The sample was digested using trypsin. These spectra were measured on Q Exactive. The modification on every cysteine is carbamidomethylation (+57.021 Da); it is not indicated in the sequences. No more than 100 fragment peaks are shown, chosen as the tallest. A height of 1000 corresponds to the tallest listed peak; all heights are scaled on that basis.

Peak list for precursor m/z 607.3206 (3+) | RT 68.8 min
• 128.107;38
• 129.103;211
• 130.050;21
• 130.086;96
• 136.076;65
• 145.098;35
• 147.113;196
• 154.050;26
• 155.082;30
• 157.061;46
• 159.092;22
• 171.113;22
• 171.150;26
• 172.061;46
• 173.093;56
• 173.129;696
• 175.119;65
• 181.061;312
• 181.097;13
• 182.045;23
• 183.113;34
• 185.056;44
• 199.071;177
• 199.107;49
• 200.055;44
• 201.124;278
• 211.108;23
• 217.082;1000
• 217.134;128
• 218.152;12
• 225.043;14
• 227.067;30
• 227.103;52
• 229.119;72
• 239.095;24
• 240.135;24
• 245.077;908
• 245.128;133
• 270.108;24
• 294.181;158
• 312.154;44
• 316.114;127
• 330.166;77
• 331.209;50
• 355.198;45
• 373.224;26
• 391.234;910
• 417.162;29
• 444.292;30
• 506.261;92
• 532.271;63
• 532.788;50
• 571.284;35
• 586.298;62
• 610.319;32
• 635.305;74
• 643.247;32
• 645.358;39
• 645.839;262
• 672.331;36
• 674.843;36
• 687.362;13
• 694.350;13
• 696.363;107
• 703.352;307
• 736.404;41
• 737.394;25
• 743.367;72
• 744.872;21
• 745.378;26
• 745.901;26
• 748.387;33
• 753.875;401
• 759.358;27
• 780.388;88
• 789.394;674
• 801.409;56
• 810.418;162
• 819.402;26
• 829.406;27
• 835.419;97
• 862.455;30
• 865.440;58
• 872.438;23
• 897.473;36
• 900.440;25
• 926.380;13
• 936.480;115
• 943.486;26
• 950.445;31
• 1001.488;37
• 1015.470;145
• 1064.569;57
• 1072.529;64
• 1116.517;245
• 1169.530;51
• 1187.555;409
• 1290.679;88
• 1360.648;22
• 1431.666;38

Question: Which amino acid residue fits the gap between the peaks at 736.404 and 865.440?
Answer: The observed gap, 129.036, agrees with the residue mass of glutamate (E), 129.043.

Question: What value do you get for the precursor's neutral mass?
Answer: First m/z − 1.00728, then × 3: 1818.940 Da.

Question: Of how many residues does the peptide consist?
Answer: Number of residues: 16.

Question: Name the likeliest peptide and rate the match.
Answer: TVEVTPEKAEEYLGVR
Probability correct: 99%

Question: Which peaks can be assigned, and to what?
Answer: [(173.129, "a2"), (201.124, "b2"), (645.839, "y11(2+)"), (810.418, "y14(2+)"), (936.480, "y8"), (696.363, "y12(2+)"), (1290.679, "y11"), (330.166, "b3"), (136.076, "immonium Y"), (175.119, "y1"), (865.440, "y7"), (1064.569, "y9"), (801.409, "y14-18(2+)"), (532.788, "y9(2+)"), (331.209, "y3"), (355.198, "int PEK"), (312.154, "b3-18"), (736.404, "y6"), (183.113, "b2-18"), (444.292, "y4"), (745.378, "b13(2+)"), (745.901, "y13(2+)"), (687.362, "y12-18(2+)")]
Likely interfering peptide: DEATGERLDSLEDPFK (3+, m/z 607.95): y1 147.113, b2 245.077, y2 294.181, b3 316.114, y3 391.234, b4 417.162, y4 506.261, y5 635.305, y6 748.387, y7 835.419, y8 950.445, b11 1187.555